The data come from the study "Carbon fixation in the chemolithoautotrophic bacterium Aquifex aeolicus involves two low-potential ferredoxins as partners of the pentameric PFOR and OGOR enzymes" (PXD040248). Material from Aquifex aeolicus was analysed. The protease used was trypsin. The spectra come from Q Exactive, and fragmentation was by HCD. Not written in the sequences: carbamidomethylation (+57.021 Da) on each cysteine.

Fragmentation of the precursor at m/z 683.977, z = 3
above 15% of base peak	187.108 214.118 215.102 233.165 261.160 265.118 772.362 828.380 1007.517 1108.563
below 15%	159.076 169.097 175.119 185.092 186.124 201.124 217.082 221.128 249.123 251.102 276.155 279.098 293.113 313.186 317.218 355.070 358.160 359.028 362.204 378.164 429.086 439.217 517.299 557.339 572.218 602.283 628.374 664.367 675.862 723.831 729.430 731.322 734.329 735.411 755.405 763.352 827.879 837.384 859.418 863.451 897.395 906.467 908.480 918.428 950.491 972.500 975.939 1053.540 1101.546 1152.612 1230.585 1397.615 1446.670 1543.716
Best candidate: VDYEPSEEEIKEYYEK - very high
Matched intensity: 38%; Measured neutral mass: 2048.909 Da; Stretches of unproven order: S6-E7, E15-K16
Identified fragments: 187.11 is a2; 215.10 is b2; 276.16 is y2; 378.16 is b3; 439.22 is y3; 572.22 is int PSEEE; 602.28 is y4; 723.83 is y11(2+); 731.32 is y5; 763.35 is y12-18(2+); 772.36 is y12(2+); 827.88 is y13-18(2+); 828.38 is y13-17(2+); 859.42 is y6; 918.43 is y14(2+); 972.50 is y7; 975.94 is y15(2+); 1101.55 is y8; 1230.59 is y9; 1446.67 is y11; 1543.72 is y12
Probable co-eluting peptide: FITGSQAFAEAVK, 2+, precursor 684.86. Ions: 261.16 is b2; 317.22 is y3; 362.20 is b3; 517.30 is y5; 664.37 is y6; 950.49 is y9; 1007.52 is y10; 1108.56 is y11